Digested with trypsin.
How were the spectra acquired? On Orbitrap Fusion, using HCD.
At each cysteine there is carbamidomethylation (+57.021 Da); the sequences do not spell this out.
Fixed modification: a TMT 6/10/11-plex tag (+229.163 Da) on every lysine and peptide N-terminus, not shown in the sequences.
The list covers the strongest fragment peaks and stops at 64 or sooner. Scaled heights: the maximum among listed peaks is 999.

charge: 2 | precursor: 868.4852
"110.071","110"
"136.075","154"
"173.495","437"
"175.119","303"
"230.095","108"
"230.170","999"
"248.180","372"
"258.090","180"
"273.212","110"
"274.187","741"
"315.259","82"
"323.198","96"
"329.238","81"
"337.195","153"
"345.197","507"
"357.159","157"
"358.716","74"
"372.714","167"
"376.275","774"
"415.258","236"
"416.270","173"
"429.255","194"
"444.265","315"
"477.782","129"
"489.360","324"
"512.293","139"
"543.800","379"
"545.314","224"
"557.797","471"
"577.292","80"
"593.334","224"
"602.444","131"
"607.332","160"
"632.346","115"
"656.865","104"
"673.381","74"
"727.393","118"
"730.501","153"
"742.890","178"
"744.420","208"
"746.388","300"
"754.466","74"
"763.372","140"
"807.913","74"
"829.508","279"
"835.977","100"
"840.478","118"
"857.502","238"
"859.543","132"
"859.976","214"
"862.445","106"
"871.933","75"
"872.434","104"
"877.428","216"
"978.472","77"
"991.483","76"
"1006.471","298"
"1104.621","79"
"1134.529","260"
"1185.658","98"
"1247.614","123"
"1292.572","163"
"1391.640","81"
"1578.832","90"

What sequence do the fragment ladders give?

With a charge of 2+, the precursor at m/z 868.4852 amounts to 1734.956 Da as a neutral molecule.

y series, read from the C-terminus, starting from water plus a proton (19.018):
y1 376.275: +357.257 = K(+229.16)
y2 489.360: +113.085 = L/I
y3 602.444: +113.084 = L/I
y4 730.501: +128.057 = Q
y5 859.543: +129.042 = E
y7 1104.621: +245.078 = a gap that fits M + N (order open)
From the last y ion to the whole peptide (MH+): 631.34 = an unread stretch

Series: b; read from: N-terminus; start: a proton (1.007):
b1 345.197: +344.190 = D with the terminal +229.16
b2 444.265: +99.068 = V
b3 545.314: +101.049 = T
b4 632.346: +87.032 = S
b5 746.388: +114.042 = N
b6 877.428: +131.040 = M
b7 1006.471: +129.043 = E
b8 1134.529: +128.058 = Q
b9 1247.614: +113.085 = L/I
Step from the last b ion to MH+ less water: 470.34 = a gap that fits K(+229.16) + L/I (order open)

The matching sequence is DVTSNMEQIIK, which has a calculated mass of 1734.959 Da. Caveat: nothing in these steps tells L from I.

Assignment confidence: confident
Peak labels: 230.170 = intact tag; 376.275 = y1; 345.197 = b1; 489.360 = y2; 444.265 = b2; 746.388 = b5; 1006.471 = b7; 1134.529 = b8; 545.314 = b3; 877.428 = b6; 859.976 = prec-NH3²⁺; 416.270 = a2; 730.501 = y4; 859.543 = y5; 602.444 = y3; 1247.614 = b9; 632.346 = b4; 1104.621 = y7; 978.472 = a7